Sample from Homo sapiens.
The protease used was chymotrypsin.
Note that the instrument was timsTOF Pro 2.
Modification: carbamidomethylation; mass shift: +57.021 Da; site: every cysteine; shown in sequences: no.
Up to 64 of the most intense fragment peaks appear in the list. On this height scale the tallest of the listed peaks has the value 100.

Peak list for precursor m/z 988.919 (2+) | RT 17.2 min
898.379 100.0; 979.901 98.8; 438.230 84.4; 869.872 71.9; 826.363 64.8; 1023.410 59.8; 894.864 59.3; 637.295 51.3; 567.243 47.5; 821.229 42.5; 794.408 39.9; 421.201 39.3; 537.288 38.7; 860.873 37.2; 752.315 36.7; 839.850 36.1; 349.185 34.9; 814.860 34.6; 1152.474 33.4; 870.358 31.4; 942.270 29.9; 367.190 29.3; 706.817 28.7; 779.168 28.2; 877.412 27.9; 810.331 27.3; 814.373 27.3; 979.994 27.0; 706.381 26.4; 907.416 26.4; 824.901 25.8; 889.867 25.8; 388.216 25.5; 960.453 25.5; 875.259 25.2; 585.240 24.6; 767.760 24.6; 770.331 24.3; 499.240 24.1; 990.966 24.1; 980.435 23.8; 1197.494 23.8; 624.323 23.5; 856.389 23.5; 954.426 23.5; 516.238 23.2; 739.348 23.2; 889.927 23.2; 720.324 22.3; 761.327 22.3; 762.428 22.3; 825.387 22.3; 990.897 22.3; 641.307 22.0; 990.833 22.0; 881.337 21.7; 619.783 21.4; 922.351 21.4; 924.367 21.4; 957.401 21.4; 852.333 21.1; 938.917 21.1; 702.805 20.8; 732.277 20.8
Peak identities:
537.288 y5
567.243 b10-H2O 2+
619.783 b11 2+
624.323 y6
637.295 b5
739.348 y7
752.315 b6
761.327 b14-H2O 2+
770.331 b14 2+
826.363 y8
860.873 b16-H2O 2+
869.872 b16 2+
889.867 b17-NH3 2+
898.379 b17 2+
924.367 b8
954.426 y9
979.901 precursor-H2O 2+
980.435 precursor-NH3 2+
1023.410 b9
Suggested sequence: ACKNYDGDVQSDSVAQGY
Assignment confidence: 99%
Modifications: only the fixed ones; Chemical formula: C81H121N23O33S; Explained intensity: 39%; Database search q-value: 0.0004; Protein match: Isocitrate dehydrogenase [NADP] cytoplasmic (IDH1, O75874); Position in protein: 268-285; Protein's organism: Homo sapiens; Stretches of unproven order: A1-Y5, G7-D8, A15-Q16